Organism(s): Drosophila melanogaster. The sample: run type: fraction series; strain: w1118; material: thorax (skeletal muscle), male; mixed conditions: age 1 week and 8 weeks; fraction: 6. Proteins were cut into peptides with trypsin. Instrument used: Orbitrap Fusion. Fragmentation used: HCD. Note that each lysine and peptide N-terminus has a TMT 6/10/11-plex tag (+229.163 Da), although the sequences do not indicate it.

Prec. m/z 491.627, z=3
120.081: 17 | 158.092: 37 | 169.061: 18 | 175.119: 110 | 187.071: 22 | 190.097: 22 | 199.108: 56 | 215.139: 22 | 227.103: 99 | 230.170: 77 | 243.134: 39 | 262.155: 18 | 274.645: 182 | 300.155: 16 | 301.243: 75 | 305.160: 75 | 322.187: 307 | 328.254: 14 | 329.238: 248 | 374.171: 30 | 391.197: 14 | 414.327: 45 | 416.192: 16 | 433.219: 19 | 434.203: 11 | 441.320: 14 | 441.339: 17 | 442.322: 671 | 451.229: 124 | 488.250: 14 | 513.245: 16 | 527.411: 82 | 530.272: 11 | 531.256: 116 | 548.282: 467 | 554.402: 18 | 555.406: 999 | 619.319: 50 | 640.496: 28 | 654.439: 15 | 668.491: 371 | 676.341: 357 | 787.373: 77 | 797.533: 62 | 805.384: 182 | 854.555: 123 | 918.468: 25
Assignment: VLLLEGAPEFR (confidence 99%)
Chemical formula: C66[13C]4H114N15[15N]O18
Theoretical neutral mass: 1471.8602 Da
Matched intensity: 97%
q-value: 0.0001
Organism: Drosophila melanogaster
Observed mass: 1471.859 Da
Order taken from the database: none
Fragment matches:
555.406	b3+
442.322	b2+
548.282	y4+
668.491	b4+
676.341	y6+
322.187	y2+
329.238	b1+
274.645	y4++
805.384	y7+
451.229	y3+
854.555	b6+
531.256	y4-NH3+
175.119	y1+
227.103	internal PE
527.411	a3+
787.373	y7-H2O+
230.170	whole tag
305.160	y2-NH3+
301.243	a1+
797.533	b5+
199.108	internal PE-CO
619.319	y5+
414.327	a2+
243.134	internal LE
158.092	y1-NH3+
374.171	internal PEF
640.496	a4+
918.468	y8+
215.139	internal LE-CO
187.071	internal EG
433.219	y3-H2O+
169.061	internal EG-H2O
120.081	F immonium
300.155	internal LEG
434.203	y3-NH3+
530.272	y4-H2O+